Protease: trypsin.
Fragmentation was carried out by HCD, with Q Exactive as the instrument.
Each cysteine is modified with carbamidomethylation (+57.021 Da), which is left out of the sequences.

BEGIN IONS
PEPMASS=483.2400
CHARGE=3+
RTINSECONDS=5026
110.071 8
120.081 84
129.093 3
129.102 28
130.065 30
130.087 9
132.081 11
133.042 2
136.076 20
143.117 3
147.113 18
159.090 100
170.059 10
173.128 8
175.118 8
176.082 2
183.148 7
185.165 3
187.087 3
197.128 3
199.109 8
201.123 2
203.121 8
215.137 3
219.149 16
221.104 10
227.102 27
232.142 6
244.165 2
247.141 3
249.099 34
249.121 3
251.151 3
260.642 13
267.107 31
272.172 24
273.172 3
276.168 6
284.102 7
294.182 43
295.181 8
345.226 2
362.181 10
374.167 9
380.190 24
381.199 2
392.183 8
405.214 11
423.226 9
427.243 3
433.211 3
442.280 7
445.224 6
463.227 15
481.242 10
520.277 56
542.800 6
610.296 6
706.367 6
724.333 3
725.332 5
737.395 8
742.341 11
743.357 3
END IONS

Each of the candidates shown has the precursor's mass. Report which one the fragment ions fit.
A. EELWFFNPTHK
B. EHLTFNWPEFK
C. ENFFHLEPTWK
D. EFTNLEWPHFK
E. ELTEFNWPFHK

Option B.

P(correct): 0.90
Peak assignments: [(147.113, "y1"), (294.182, "y2"), (423.226, "y3"), (520.277, "y4"), (260.642, "y4^2"), (706.367, "y5"), (267.107, "b2"), (380.190, "b3"), (481.242, "b4"), (742.341, "b6"), (129.102, "y1-18"), (130.087, "y1-17"), (405.214, "y3-18"), (249.099, "b2-18"), (362.181, "b3-18"), (463.227, "b4-18"), (610.296, "b5-18"), (724.333, "b6-18"), (725.332, "b6-17"), (197.128, "internal LT-18"), (199.109, "internal PE-28"), (215.137, "internal LT"), (227.102, "internal PE"), (251.151, "internal HL"), (110.071, "immonium H"), (120.081, "immonium F"), (159.090, "immonium W")]